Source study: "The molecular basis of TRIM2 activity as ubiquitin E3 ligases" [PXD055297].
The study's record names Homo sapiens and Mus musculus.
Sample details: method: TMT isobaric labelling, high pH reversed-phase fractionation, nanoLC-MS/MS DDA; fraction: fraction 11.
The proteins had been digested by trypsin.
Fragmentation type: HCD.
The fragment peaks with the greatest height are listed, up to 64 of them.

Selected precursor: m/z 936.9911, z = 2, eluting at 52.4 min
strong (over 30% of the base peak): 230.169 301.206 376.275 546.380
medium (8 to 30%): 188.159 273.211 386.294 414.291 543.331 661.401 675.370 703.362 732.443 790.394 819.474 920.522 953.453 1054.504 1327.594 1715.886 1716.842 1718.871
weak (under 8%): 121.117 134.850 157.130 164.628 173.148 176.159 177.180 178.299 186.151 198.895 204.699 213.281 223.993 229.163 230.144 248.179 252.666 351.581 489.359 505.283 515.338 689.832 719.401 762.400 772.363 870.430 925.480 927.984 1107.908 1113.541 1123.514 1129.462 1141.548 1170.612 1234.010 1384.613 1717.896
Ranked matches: {"(+229.16)-AIEC(+57.02)SYTSADGLK(+229.16)": 0.99}
Theoretical neutral mass: 1871.9705 Da
Precursor mass error: -1.5 ppm
Explained intensity: 72%
Cleavages seen: 12 of 12
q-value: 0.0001
Protein match: 7-dehydrocholesterol reductase (Dhcr7, O88455)
Protein positions: 373-385
Taxon: Mus musculus
Neutral mass: 1871.968 Da
Residues whose order the peaks leave open: none
Fragment assignments:
  230.17 tag ion
  273.21 a1
  301.21 b1
  376.28 y1
  386.29 a2
  414.29 b2
  489.36 y2
  515.34 a3
  543.33 b3
  546.38 y3
  661.40 y4
  675.37 a4
  703.36 b4
  732.44 y5
  762.40 a5
  790.39 b5
  819.47 y6
  920.52 y7
  927.98 precursor-H2O(2+)
  953.45 b6
  1054.50 b7
  1170.61 y9
  1327.59 b10
  1384.61 b11